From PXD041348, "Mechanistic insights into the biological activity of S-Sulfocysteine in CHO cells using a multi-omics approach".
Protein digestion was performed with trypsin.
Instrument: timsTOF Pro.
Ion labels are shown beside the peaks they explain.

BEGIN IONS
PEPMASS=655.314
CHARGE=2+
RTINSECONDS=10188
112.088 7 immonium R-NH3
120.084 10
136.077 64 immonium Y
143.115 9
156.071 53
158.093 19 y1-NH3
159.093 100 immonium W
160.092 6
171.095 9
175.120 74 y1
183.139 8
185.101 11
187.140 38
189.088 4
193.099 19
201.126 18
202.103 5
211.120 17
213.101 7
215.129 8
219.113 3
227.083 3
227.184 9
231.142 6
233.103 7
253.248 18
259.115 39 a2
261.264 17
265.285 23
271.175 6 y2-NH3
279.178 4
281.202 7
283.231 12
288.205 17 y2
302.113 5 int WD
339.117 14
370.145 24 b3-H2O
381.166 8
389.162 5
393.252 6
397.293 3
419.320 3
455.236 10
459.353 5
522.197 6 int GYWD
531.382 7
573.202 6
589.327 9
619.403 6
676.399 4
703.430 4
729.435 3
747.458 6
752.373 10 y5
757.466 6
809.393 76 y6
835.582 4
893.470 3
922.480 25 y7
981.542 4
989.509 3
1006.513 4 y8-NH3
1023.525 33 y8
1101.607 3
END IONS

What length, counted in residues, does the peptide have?
Number of residues: 10.

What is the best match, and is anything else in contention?
(ac)-PM(ox)TLGYWDIR, 99%